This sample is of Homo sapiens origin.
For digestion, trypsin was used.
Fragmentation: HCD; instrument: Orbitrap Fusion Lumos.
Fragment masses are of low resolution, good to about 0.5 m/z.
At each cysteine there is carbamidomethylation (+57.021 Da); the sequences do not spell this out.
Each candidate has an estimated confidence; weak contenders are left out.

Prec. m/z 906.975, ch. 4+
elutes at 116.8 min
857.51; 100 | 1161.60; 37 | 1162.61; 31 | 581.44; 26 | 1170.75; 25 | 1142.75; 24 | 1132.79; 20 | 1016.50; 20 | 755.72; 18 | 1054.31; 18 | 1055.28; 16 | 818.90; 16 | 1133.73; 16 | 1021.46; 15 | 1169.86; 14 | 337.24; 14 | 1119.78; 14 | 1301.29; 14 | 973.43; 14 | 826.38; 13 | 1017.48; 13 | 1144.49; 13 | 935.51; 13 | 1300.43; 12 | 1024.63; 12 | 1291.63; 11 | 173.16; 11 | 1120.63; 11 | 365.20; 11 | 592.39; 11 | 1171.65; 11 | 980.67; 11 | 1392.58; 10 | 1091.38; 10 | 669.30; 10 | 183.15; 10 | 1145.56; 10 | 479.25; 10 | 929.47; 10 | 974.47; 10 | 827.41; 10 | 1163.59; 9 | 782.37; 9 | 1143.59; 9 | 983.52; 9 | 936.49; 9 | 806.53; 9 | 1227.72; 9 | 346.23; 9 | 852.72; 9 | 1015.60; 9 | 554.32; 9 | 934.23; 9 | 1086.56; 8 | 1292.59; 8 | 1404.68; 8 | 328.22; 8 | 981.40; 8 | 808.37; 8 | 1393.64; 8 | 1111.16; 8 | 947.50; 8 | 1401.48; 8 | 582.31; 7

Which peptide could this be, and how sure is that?
EAPGPINFTVFLTMFGEKLKGADPEETILNAFK (confidence 0.99)

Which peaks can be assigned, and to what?
365.20 y3, 479.25 y4, 592.39 y5, 806.53 y7, 935.51 y8, 1161.60 y10, 581.44 y10++, 1404.68 y13, 980.67 y18++, 1054.31 y19++, 1119.78 y20++, 1300.43 y23++, 826.38 b8, 1144.49 y10-NH3, 337.24 b4-H2O, 808.37 b8-H2O, 1401.48 b26-H2O++, 173.16 a2, 183.15 b2-H2O or y3++, 936.49 y8 13C, 1145.56 y10-NH3 13C, 1162.61 y10 13C

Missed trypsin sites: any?
Missed after K18 and K20; count 2.